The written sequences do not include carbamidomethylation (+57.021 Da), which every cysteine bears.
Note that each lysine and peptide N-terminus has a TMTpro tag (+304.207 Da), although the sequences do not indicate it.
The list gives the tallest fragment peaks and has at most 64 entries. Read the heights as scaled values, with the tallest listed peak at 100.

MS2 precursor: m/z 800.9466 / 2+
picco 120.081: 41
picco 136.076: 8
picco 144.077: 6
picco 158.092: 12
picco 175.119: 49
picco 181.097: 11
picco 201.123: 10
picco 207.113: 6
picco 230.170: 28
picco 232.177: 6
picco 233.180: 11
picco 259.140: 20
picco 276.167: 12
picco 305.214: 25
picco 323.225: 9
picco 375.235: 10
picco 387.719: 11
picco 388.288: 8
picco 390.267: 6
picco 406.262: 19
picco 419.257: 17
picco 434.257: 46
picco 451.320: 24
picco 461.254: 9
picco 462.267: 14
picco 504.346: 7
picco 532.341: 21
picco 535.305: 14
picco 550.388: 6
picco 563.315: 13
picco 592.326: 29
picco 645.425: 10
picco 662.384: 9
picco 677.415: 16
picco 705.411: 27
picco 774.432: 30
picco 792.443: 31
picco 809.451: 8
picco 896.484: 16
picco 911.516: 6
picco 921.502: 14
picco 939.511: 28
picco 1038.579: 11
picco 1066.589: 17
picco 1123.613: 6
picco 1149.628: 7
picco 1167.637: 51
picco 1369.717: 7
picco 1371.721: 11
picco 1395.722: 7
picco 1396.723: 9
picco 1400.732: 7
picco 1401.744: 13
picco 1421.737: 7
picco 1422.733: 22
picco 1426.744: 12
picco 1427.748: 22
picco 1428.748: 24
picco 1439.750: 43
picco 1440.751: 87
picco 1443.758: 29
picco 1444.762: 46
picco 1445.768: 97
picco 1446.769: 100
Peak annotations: 175.119 y1+ +R; 276.167 y2+ +T; 375.235 y3+ +V; 462.267 y4+ +S; 563.315 y5+ +T; 662.384 y6+ +V; 809.451 y7+ +F; 896.484 y8+ +S; 1066.589 y10+ +GI; 1167.637 y11+ +T; 434.257 b1+ +E; 535.305 b2+ +T; 592.326 b3+ +G; 705.411 b4+ +I; 792.443 b5+ +S; 939.511 b6+ +F; 1038.579 b7+ +V; 158.092 y1-NH3+; 259.140 y2-NH3+; 1149.628 y11-H2O+; 774.432 b5-H2O+; 921.502 b6-H2O+; 406.262 a1+; 677.415 a4+; 911.516 a6+; 120.081 F immonium; 305.214 intact tag
Best hit: ETGISFVTSVTR (prob. 99%)
Modified residues: only the fixed ones; Elemental formula: C64[13C]7H118N16[15N]2O23; Matched intensity: 43%; Cleavages seen: 11 of 11; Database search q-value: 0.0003; Precursor neutral mass: 1599.879 Da

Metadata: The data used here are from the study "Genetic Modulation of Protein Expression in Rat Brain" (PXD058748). Origin (species): Rattus norvegicus. Sample conditions: material: whole brain. Digested with trypsin. How were the spectra acquired? On Orbitrap Fusion, using HCD.